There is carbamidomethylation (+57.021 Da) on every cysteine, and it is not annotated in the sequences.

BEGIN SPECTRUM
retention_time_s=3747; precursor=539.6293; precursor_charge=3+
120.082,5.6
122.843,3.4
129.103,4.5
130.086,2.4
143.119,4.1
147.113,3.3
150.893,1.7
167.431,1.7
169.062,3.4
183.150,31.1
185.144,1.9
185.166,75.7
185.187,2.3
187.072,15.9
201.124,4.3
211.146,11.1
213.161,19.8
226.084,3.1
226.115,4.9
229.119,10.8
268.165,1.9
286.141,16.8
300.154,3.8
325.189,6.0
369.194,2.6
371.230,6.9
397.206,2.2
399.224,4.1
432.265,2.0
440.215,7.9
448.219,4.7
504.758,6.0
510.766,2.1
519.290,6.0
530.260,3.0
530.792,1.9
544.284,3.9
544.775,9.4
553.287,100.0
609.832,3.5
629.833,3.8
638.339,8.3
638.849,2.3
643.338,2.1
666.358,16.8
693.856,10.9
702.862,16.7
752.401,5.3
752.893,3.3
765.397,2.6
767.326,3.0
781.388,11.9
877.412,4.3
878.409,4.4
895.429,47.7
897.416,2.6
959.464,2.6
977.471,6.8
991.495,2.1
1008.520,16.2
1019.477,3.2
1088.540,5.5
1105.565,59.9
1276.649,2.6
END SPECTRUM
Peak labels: y9^2+ at 553.287, a2 at 185.166, y9 at 1105.565, y7 at 895.429, int LP-28 at 183.150, b2 at 213.161, int VEG at 286.141, y5 at 666.358, y12^2+ at 702.862, y8 at 1008.520, int EG at 187.072, y6 at 781.388, int LP at 211.146, y12-18^2+ at 693.856, int VE at 229.119, y9-17^2+ at 544.775, y11^2+ at 638.339, int PIND at 440.215, a4 at 371.230, int PIN at 325.189, y8^2+ at 504.758, y4 at 519.290, immonium F at 120.082, y9-17 at 1088.540, y13^2+ at 752.401, y7^2+ at 448.219, y1-18 at 129.103, y7-17 at 878.409, int VE-28 at 201.124, y7-18 at 877.412, b4 at 399.224, y9-18^2+ at 544.284, int EGL at 300.154, y11-17^2+ at 629.833, y10^2+ at 609.832, int EG-18 at 169.062, y1 at 147.113, y1-17 at 130.086, int EGLP at 397.206, y8-17 at 991.495, int GLP at 268.165
Peptide matches:
- IVEGLPINDFSREK | 55%
- LVEGLPINDFSREK | 45%
The I/L forms fit the peaks equally well.

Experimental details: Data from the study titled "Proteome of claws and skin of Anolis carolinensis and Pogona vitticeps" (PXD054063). Species listed for the study: Anolis carolinensis and Pogona vitticeps. The sample: material: back skin. Protease: trypsin. MS2 spectra: HCD, acquired on Orbitrap Exploris 480.